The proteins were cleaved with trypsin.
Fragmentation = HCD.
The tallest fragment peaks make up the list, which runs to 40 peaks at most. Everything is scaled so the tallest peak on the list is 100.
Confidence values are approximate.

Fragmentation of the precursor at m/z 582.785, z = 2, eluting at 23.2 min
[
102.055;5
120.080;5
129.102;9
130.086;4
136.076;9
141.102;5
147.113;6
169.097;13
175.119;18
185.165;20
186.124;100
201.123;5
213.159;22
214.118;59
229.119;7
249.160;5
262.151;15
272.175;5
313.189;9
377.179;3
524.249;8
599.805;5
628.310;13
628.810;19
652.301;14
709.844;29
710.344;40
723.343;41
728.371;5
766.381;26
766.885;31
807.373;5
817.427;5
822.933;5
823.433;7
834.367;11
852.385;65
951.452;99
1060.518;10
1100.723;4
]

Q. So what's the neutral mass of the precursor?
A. Multiplying (m/z − 1.00728) by 2 gives a neutral mass of 1163.555 Da.

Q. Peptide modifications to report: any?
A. The answer is no.

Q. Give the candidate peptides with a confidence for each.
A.
1) NVVEAQFDSR, probability 0.99

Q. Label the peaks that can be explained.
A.
* 102.055 = imm(E)
* 120.080 = imm(F)
* 175.119 = y1
* 186.124 = a2
* 201.123 = int(VE-CO)
* 214.118 = b2
* 229.119 = int(VE)
* 262.151 = y2
* 313.189 = b3
* 377.179 = y3
* 524.249 = y4
* 652.301 = y5
* 723.343 = y6
* 834.367 = y7-H2O
* 852.385 = y7
* 951.452 = y8

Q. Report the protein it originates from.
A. Carboxypeptidase B (CPB1, P15086), residues 99 to 108.

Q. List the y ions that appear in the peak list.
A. y1, y2, y3, y4, y5, y6, y7 and y8.

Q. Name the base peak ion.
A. At m/z 186.124: a2, corresponding to the first 2 residues (NV), charge 1+, minus CO.